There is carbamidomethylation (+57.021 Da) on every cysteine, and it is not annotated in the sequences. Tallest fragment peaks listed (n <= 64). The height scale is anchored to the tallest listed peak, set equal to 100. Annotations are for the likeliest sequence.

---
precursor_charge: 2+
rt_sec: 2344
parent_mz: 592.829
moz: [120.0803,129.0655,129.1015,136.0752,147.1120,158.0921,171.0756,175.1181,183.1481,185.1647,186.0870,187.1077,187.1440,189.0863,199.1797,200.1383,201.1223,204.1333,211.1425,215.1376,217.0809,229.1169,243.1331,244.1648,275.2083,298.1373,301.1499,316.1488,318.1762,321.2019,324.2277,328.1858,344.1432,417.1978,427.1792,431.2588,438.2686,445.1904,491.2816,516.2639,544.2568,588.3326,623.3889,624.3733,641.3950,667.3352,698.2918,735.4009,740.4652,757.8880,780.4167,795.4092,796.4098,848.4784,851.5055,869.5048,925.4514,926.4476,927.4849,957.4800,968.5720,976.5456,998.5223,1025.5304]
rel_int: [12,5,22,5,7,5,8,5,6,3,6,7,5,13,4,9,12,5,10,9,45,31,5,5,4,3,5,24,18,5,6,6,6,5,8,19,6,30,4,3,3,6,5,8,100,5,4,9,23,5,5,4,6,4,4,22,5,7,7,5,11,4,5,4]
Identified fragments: 147.1120: y1; 204.1333: y2; 318.1762: y3; 431.2588: y4; 641.3950: y6; 321.2019: y6^2; 740.4652: y7; 869.5048: y8; 968.5720: y9; 217.0809: b2; 316.1488: b3; 445.1904: b4; 544.2568: b5; 129.1015: y1-H2O; 187.1077: y2-NH3; 301.1499: y3-NH3; 624.3733: y6-NH3; 298.1373: b3-H2O; 427.1792: b4-H2O; 189.0863: a2; 417.1978: a4; 516.2639: a5; 183.1481: internal-PI-CO; 201.1223: internal-VE-CO; 211.1425: internal-PI; 229.1169: internal-VE; 324.2277: internal-PII; 328.1858: internal-VEV; 344.1432: internal-DVE; 438.2686: internal-PIIN
Best hit: TDVEVPIINGK
Chance of being right: 0.99
Modifications: none
Calculated mass: 1183.6449 Da
Bond coverage: 8 of 10
Species: Caenorhabditis elegans
Measured neutral mass: 1183.643 Da

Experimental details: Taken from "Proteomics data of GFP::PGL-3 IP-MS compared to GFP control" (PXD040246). Species sampled: Caenorhabditis elegans. Conditions of this sample: material: embryos; treatment: heat stress (26 °C); extract: GFP-Trap immunoprecipitation. Peptides were produced with trypsin as the protease. Spectra were recorded on Orbitrap Exploris 480 using HCD fragmentation.